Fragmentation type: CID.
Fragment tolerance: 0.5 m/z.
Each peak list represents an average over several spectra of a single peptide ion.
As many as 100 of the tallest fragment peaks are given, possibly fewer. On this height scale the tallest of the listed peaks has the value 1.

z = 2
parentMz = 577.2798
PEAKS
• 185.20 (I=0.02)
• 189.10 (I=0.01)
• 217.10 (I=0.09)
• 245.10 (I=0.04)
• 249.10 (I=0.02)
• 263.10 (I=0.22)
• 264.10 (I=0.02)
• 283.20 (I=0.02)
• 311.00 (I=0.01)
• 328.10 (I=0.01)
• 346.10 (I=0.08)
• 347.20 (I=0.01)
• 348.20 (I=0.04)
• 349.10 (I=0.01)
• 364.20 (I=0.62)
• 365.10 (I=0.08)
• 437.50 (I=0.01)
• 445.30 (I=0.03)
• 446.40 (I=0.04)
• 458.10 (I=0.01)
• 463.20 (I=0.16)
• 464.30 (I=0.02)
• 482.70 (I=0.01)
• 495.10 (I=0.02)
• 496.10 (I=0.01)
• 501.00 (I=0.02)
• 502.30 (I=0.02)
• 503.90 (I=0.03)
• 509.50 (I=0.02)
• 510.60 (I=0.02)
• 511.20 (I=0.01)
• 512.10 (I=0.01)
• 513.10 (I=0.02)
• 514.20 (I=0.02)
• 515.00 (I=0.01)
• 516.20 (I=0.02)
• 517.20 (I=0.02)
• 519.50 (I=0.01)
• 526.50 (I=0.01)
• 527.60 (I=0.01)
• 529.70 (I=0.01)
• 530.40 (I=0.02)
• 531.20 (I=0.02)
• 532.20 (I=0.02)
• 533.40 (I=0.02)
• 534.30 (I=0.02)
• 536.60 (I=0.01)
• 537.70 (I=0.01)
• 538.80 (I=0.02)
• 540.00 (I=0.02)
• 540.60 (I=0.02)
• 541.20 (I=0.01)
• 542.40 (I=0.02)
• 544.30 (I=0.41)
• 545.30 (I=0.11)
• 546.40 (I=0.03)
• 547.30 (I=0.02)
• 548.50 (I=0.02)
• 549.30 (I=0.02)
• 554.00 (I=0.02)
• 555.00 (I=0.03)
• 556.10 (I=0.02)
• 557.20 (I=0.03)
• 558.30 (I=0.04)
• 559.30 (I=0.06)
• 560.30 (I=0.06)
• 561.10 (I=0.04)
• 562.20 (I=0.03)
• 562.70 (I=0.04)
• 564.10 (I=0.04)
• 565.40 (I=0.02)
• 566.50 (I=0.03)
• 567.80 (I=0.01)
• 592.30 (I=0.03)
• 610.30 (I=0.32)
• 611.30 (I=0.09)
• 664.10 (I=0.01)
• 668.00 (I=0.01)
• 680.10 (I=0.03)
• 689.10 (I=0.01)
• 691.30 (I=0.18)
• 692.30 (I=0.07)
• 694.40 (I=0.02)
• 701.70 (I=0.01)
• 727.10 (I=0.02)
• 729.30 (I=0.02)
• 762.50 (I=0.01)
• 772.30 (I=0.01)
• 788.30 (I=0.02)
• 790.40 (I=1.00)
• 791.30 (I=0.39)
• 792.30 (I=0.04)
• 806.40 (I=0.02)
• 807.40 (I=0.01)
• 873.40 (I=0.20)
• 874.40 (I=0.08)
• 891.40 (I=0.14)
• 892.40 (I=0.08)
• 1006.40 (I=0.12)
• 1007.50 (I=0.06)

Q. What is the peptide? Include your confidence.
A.
1. Q(pyro)HVPVFVTDE - firm

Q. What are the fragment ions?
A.
y2 263.10
y3 364.20
y4 463.20
y5 610.30
y7 806.40
b2 249.10
b3 348.20
b4 445.30
b5 544.30
b7 790.40
b8 891.40
b9 1006.40
y2-H2O 245.10
y3-H2O 346.10
y5-H2O 592.30
y7-H2O 788.30
b8-H2O 873.40
b6 or y6-H2O 691.30
y3+i 365.10
y4+i 464.30
b5+i 545.30
y5+i 611.30
b7+i 791.30
y7+i 807.40
b8+i 892.40
b9+i 1007.50

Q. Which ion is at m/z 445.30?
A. What appears at m/z 445.30 is b4, namely the first 4 residues (QHVP), charge 1+.

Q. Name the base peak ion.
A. m/z 790.40 is labelled b7, which refers to the first 7 residues (QHVPVFV), charge 1+.

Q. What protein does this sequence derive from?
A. Small ribosomal subunit protein uS19 (rpsS, P0A7U3), residues 56 to 65.